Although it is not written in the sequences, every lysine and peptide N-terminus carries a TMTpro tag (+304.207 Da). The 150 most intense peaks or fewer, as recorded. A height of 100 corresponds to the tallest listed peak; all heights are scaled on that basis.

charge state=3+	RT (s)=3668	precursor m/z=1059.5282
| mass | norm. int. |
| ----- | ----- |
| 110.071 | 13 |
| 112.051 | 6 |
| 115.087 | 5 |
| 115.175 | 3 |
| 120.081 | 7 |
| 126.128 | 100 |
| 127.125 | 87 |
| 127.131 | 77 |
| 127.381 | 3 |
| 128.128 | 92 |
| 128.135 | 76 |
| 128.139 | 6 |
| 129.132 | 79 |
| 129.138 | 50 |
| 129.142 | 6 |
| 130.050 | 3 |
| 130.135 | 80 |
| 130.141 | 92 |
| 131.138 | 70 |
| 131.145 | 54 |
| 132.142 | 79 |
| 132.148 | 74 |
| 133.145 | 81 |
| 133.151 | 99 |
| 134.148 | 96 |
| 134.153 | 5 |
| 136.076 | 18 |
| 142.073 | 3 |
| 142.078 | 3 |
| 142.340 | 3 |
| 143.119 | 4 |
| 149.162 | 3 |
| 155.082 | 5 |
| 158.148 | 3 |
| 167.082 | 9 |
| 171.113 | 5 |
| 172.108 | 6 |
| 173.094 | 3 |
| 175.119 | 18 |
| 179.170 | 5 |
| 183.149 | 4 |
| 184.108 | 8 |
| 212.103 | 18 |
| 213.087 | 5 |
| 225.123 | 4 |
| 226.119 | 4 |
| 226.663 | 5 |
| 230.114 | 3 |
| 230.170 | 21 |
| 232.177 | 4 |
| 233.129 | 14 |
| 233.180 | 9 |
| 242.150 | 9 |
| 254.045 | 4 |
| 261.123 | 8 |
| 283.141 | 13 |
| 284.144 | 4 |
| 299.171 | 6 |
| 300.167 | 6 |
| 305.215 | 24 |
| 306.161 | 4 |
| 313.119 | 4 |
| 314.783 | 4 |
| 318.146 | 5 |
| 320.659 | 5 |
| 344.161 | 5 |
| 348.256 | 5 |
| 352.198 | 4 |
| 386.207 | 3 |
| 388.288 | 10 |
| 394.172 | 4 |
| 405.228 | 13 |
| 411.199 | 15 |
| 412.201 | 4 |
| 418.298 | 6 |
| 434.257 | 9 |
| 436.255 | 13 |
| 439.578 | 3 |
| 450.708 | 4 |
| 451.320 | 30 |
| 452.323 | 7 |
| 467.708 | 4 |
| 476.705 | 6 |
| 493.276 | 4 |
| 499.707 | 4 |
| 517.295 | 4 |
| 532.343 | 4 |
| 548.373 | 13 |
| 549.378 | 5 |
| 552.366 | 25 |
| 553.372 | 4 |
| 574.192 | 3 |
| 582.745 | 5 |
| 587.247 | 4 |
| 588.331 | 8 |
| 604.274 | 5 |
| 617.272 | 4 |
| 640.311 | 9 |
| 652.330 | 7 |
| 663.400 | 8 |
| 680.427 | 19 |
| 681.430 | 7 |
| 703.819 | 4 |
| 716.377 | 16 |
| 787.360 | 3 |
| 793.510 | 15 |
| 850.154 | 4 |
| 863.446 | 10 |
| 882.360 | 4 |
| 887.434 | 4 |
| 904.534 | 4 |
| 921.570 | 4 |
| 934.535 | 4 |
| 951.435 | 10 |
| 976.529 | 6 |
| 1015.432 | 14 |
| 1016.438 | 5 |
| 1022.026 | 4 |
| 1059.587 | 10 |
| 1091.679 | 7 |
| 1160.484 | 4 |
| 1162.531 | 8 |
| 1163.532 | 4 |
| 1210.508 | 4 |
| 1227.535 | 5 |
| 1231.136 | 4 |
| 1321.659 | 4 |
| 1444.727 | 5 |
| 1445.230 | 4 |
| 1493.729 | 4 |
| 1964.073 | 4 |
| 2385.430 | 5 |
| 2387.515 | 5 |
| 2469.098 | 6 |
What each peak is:
126.128: reporter
133.151: reporter
134.148: reporter
128.128: reporter
130.141: reporter
127.125: reporter
133.145: reporter
130.135: reporter
132.142: reporter
129.132: reporter
127.131: reporter
128.135: reporter
132.148: reporter
131.138: reporter
131.145: reporter
129.138: reporter
305.215: whole tag
175.119: y1
716.377: y6
405.228: y3
863.446: y7
434.257: b1
588.331: b3-64
120.081: imm. F
652.330: b3
128.139: reporter
129.142: reporter
976.529: y8
134.153: reporter
306.161: y2
517.295: b2-64
Candidates:
1. EM[Oxidation]APNM[Oxidation]AEWDQKELFPVDVMR (good)
Modifications: oxidation on M2 and oxidation on M6
Calculated mass: 3175.5638 Da
Precursor error: -0.3 ppm
Share of listed intensity explained: 68%
Backbone bonds with an ion: 8 of 20
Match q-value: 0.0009
Protein: Isobutyryl-CoA dehydrogenase, mitochondrial (ACAD8, Q9UKU7)
Protein positions: 59-79
Organism: Homo sapiens
Measured neutral mass: 3175.563 Da
Stretches of unproven order: M2-A3, P4-E13, P16-D18

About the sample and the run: The sample analysed here came from Homo sapiens. Sample conditions: strain: LNCaP; material: nuclear lysate. Protease used: trypsin. Instrument: Orbitrap Exploris 480; fragmentation: HCD.